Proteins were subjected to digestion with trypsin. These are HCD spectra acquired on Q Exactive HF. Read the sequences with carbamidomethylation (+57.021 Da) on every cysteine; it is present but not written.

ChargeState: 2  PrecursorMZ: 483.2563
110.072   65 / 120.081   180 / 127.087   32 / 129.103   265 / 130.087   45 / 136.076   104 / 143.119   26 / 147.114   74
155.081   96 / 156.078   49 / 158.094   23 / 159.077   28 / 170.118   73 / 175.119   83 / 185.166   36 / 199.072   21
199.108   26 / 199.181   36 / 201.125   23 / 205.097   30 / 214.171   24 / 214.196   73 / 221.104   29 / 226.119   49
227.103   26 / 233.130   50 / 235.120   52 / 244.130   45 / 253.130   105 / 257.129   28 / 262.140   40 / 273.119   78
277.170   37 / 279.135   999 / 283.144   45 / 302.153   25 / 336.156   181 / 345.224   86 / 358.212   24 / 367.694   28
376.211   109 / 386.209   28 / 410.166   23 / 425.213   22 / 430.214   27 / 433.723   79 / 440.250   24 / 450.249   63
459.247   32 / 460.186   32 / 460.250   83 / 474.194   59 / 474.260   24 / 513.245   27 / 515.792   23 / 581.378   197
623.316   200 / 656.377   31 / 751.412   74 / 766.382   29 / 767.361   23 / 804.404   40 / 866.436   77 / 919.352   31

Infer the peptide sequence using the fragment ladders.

Precursor at m/z 483.2563 and 2+, hence neutral mass 964.498 Da.

y series (read from the C-terminus; start 19.018, water plus a proton):
y1 175.119: +156.101 = R
y3 345.224: +170.105 = a gap that could be A + V, or G + L/I
y4 460.250: +115.026 = D
y5 623.316: +163.066 = Y
y6 751.412: +128.096 = K
y7 866.436: +115.024 = D
Remainder from the last y ion to MH+: 99.07 = V

From these steps alone: VDKYD<gap 170.105>R.

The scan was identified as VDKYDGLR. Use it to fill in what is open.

170.105: GL, 170.106 by calculation
The whole peptide comes to 964.498 Da, against 964.498 measured.

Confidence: very strong
Ion assignments: 136.076 (imm Y), 158.094 (y(1)-NH3), 175.119 (y(1)), 345.224 (y(3)), 367.694 (y(6)-NH3^2), 376.211 (y(6)^2), 425.213 (y(7)-NH3^2), 433.723 (y(7)^2), 460.250 (y(4)), 623.316 (y(5)), 751.412 (y(6)), 866.436 (y(7))